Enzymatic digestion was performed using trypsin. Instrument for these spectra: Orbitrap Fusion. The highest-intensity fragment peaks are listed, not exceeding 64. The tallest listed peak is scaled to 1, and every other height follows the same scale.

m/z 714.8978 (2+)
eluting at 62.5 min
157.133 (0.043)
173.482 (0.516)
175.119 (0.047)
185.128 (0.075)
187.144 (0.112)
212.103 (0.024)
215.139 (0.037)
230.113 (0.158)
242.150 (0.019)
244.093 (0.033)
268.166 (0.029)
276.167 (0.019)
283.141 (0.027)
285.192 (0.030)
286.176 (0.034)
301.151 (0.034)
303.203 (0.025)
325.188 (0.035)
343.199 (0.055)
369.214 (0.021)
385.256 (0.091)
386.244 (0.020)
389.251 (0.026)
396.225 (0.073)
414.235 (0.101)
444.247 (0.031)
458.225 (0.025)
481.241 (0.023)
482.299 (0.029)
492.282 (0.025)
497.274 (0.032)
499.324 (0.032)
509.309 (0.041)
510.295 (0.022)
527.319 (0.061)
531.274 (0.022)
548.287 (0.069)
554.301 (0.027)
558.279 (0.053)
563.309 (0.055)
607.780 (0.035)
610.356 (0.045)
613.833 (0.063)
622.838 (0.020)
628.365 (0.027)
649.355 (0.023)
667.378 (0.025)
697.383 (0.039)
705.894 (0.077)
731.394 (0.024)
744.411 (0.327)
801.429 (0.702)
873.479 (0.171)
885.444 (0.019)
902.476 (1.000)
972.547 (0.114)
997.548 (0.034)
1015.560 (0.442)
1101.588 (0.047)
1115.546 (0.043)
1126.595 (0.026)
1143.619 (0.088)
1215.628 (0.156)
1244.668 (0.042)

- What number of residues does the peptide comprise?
  13 amino acid residues.

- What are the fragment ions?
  {"175.119": "y1+", "385.256": "y3+", "548.287": "y4+", "744.411": "y6+", "801.429": "y7+", "902.476": "y8+", "1015.560": "y9+", "1143.619": "y10+", "1244.668": "y11+", "622.838": "y11++", "185.128": "b2+", "286.176": "b3+", "414.235": "b4+", "527.319": "b5+", "628.365": "b6+", "885.444": "y8-NH3+", "997.548": "y9-H2O+", "1126.595": "y10-NH3+", "563.309": "y10-H2O++", "613.833": "y11-H2O++", "649.355": "y12-H2O++", "268.166": "b3-H2O+", "396.225": "b4-H2O+", "509.309": "b5-H2O+", "510.295": "b5-NH3+", "610.356": "b6-H2O+", "667.378": "b7-H2O+", "157.133": "a2+", "499.324": "a5+", "705.894": "p-H2O++", "187.144": "int(LT-CO)", "212.103": "int(TQ-H2O)", "215.139": "int(LT)", "230.113": "int(TQ)", "242.150": "int(QL)", "283.141": "int(ATQ-H2O)", "301.151": "int(ATQ)", "325.188": "int(TQL-H2O)", "343.199": "int(TQL)", "369.214": "int(LTGP)", "444.247": "int(TQLT)"}

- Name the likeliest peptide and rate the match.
  LATQLTGPVM[Dioxidation]PIR
P(correct): 90%

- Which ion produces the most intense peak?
  Ion: y8+. m/z: 902.476. Corresponds to the last 8 residues (TGPVMPIR), charge 1+.

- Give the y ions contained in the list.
  y1, y3, y4, y6, y7, y8, y9, y10 and y11.

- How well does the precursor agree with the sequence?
  The theoretical m/z is 714.8976, which gives an error of +0.3 ppm.